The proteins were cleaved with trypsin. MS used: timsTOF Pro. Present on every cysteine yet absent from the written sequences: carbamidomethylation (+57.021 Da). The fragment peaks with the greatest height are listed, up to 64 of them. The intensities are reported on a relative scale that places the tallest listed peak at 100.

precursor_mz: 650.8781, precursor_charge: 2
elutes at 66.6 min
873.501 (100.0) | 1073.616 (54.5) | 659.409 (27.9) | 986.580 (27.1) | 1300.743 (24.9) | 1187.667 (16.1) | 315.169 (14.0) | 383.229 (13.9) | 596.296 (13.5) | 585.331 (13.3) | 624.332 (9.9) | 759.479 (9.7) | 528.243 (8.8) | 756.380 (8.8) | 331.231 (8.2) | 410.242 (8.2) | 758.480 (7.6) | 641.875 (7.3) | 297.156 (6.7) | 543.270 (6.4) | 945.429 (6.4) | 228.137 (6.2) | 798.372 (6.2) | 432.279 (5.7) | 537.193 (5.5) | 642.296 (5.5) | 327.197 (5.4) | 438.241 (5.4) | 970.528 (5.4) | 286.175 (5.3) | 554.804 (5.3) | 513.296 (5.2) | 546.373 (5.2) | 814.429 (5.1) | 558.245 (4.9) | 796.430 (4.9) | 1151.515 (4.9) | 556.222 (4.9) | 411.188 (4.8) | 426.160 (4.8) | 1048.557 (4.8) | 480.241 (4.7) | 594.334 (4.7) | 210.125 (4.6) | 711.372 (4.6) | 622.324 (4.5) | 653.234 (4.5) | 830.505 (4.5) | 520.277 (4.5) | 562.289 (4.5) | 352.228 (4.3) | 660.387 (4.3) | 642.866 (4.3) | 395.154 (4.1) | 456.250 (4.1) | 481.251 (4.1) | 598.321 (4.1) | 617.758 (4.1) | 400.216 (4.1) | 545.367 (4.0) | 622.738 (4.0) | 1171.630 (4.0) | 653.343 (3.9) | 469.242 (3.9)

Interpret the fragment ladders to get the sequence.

The precursor at m/z 650.8781 with charge 2+ has a neutral mass of 1299.742 Da.

y ladder as read from the C-terminus, with water plus a proton (19.018) as the base:
y? 331.231: +312.213 = tentatively R + R
y? 432.279: +101.048 = T
y? 545.367: +113.088 = L/I
y? 659.409: +114.042 = N
y? 758.480: +99.071 = V
y? 873.501: +115.021 = D
y? 986.580: +113.079 = L/I
y? 1073.616: +87.036 = S
y? 1187.667: +114.051 = N
Last y ion to whole peptide (MH+): 113.08 = L/I

The b series goes from the N-terminus, and its starting value is a proton (1.007):
b2 228.137: +227.130 = possibly A + R, or L/I + N, or Q + V (order not shown)
b3 315.169: +87.032 = S
b5 543.270: +228.101 = possibly D + L/I, or E + V, or M + P, or N + N (order not shown)
b7 756.380: +213.110 = possibly G + R, or N + V (order not shown)
b9 970.528: +214.148 = possibly L/I + T (order not shown)
Beyond the last b ion, up to the whole peptide (MH+, less water): 312.21 = tentatively R + R

The steps fix LNSLDVNLT<312.213>, where a mass stands for residues that they leave open. L stands for leucine or isoleucine, which have the same mass.

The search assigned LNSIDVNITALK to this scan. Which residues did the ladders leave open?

The gap of 312.213 is ALK, calculated 312.216.
Whole peptide: calculated 1299.740 Da, measured 1299.742.

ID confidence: 0.99
Peaks accounted for:
| m/z | ion |
|---|---|
| 873.501 | y8 |
| 1073.616 | y10 |
| 659.409 | y6 |
| 986.580 | y9 |
| 1300.743 | precursor |
| 1187.667 | y11 |
| 315.169 | b3 |
| 585.331 | y11-H2O^2+ |
| 624.332 | b6-H2O |
| 756.380 | b7 |
| 331.231 | y3 |
| 410.242 | b4-H2O |
| 758.480 | y7 |
| 641.875 | precursor-H2O^2+ |
| 297.156 | b3-H2O |
| 543.270 | b5 |
| 228.137 | b2 |
| 432.279 | y4 |
| 970.528 | b9 |
| 286.175 | internal ITA |
| 594.334 | y11^2+ |
| 210.125 | b2-H2O |
| 400.216 | internal NITA |
| 545.367 | y5 |